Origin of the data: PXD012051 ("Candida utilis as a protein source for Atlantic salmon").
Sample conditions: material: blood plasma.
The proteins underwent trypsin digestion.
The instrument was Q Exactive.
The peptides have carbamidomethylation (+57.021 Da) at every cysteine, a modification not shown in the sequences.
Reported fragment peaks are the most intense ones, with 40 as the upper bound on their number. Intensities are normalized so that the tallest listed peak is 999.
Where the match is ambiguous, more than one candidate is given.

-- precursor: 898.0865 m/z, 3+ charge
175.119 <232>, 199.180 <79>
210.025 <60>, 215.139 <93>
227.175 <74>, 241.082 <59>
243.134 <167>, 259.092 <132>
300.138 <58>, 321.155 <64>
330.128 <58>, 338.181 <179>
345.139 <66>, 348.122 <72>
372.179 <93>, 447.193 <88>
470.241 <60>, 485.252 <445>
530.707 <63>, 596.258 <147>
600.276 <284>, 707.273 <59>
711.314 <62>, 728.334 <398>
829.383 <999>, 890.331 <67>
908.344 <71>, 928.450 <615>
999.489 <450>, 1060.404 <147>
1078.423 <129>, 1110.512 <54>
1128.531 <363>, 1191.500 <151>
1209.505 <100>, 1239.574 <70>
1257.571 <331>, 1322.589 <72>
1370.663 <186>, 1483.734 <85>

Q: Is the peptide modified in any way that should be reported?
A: No modification to report.

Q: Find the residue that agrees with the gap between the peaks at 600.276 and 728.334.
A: Delta = 128.058; match: glutamine (Q) (residue mass 128.059).

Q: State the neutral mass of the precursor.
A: Taking the proton mass 1.00728 off the m/z and then multiplying by 3 gives 2691.238 Da.

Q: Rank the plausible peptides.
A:
1. VSMEMEGGSSTILLEEAVTQDFYR (99%)

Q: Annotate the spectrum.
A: 175.119 y1, 338.181 y2, 485.252 y3, 600.276 y4, 728.334 y5, 829.383 y6, 928.450 y7, 999.489 y8, 1128.531 y9, 1257.571 y10, 1370.663 y11, 1483.734 y12, 447.193 b4, 707.273 b6, 908.344 b9, 1209.505 b12, 1322.589 b13, 321.155 y2-NH3, 711.314 y5-NH3, 1110.512 y9-H2O, 1239.574 y10-H2O, 300.138 b3-H2O, 890.331 b9-H2O, 1078.423 b11-H2O, 1191.500 b12-H2O, 199.180 int. IL-CO, 215.139 int. TI, 227.175 int. IL, 241.082 int. EE-H2O, 243.134 int. LE, 259.092 int. EE, 330.128 int. EEA, 345.139 int. TQD, 348.122 int. SME, 372.179 int. LEE

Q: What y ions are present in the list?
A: y1, y2, y3, y4, y5, y6, y7, y8, y9, y10, y11 and y12.

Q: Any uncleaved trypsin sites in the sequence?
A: No site was missed.

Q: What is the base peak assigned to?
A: The peak at m/z 829.383 belongs to y6, i.e. the last 6 residues (TQDFYR), charge 1+.

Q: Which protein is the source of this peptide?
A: Alpha-2-macroglobulin (LOC106580937, A0ABM3DLD8), residues 62 to 85.